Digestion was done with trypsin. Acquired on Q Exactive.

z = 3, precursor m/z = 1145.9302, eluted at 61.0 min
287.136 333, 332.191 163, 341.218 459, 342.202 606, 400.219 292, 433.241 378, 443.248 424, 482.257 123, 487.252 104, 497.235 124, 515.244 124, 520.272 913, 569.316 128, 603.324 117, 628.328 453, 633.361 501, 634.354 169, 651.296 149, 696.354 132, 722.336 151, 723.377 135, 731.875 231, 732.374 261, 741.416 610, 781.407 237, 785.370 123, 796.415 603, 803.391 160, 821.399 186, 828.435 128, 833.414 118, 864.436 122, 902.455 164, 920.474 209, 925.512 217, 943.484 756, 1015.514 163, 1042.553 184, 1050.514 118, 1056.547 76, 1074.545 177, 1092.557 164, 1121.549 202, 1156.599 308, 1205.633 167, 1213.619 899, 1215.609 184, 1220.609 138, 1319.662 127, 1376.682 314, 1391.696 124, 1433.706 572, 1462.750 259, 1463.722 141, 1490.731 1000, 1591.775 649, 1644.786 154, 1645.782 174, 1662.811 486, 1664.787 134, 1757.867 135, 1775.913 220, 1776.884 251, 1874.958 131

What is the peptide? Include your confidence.
DLITGQISTYIADAVVLATGGYGNVFYLSTNAK
Assignment confidence: very strong, 99%

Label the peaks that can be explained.
y3 332.191 | y4 433.241 | y5 520.272 | y6 633.361 | y7 796.415 | y8 943.484 | y9 1042.553 | y10 1156.599 | y11 1213.619 | y12 1376.682 | y13 1433.706 | y14 1490.731 | y15 1591.775 | y16 1662.811 | y17 1775.913 | y18 1874.958 | b3 342.202 | b4 443.248 | b6 628.328 | b7 741.416 | b8 828.435 | b10 1092.557 | b11 1205.633 | b13 1391.696 | b14 1462.750 | y16-H2O 1644.786 | y16-NH3 1645.782 | y17-H2O 1757.867 | b5-H2O 482.257 | b10-H2O 1074.545 | int TGQ 287.136 | int ITGQ 400.219

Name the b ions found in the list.
b3, b4, b6, b7, b8, b10, b11, b13 and b14.

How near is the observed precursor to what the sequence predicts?
The error is +2.3 ppm relative to the theoretical m/z of 1145.9276.